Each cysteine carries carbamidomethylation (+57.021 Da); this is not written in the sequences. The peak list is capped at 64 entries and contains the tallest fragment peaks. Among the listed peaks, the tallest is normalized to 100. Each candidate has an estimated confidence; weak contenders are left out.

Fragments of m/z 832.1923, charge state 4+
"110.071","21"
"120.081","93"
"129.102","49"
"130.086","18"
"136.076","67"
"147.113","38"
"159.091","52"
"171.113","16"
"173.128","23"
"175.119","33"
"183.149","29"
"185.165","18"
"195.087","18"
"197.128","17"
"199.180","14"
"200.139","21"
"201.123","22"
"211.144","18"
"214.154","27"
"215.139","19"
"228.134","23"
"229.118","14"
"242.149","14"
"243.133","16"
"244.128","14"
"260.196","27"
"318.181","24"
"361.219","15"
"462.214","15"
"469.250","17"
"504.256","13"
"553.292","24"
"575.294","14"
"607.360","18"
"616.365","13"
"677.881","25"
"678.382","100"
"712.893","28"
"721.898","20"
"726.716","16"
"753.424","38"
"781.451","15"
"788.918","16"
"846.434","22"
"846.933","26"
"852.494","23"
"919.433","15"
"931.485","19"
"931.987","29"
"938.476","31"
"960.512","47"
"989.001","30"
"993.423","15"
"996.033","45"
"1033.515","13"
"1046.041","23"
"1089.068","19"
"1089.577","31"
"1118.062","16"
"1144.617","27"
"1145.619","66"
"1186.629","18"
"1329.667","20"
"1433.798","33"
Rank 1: QIFLTTHNPAILDGIDLNDEEQKLFVVSR (90%)
Modifications: none; Precursor mass error: +1.4 ppm; Cleavages seen: 8 of 28; Precursor neutral mass: 3324.740 Da
Marked peaks: 175.119 = y1; 361.219 = y3; 607.360 = y5; 788.918 = y13 2+; 846.434 = y14 2+; 931.485 = y16 2+; 989.001 = y17 2+; 242.149 = b2; 938.476 = b8-NH3; 469.250 = b8-H2O 2+; 553.292 = b10-H2O 2+; 214.154 = a2; 110.071 = imm(H); 120.081 = imm(F); 846.933 = y14 2+ isotope; 931.987 = y16 2+ isotope

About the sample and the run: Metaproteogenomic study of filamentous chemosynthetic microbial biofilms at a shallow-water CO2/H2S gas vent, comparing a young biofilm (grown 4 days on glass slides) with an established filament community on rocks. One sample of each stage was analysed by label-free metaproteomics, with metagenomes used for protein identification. The protease here was trypsin.